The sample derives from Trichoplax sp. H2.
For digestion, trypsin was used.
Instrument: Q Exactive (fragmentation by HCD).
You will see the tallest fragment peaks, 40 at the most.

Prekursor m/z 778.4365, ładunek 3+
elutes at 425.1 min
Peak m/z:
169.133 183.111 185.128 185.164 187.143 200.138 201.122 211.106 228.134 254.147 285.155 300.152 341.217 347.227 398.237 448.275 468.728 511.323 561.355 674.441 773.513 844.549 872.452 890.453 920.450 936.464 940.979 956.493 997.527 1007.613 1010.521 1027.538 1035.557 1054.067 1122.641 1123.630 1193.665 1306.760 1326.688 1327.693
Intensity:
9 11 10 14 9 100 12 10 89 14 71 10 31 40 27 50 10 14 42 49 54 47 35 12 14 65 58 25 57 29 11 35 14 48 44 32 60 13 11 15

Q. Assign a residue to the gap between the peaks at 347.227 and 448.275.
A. The two peaks differ by 101.048; this matches threonine (T), residue mass 101.048.

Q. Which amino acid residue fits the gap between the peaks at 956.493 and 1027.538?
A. With a residue mass of 71.037, alanine (A) matches the gap of 71.045.

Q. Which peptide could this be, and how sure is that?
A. NLGLLTSEQALADYAVLLTSLK - 99%

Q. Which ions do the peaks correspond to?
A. a2 at 200.138, b2 at 228.134, b3 at 285.155, y11 at 1193.665, y7 at 773.513, y4 at 448.275, y6 at 674.441, y8 at 844.549, y10 at 1122.641, y5 at 561.355, y3 at 347.227, b10 at 1027.538, y9 at 1007.613, b4 at 398.237, b9 at 956.493, b13 iso1 at 1327.693, b5 at 511.323, y12 at 1306.760, internal SL at 201.122, b10-NH3 at 1010.521, internal SL-H2O at 183.111, b13 at 1326.688, internal LAD at 300.152, internal AL at 185.128, b2-NH3 at 211.106

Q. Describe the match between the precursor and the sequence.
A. The calculated m/z comes out at 778.4369, for an error of -0.6 ppm.

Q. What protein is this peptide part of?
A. Uncharacterized protein (TRIADDRAFT_21030, B3RNW5, Trichoplax adhaerens), residues 122 to 143.

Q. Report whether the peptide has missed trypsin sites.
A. No missed cleavages.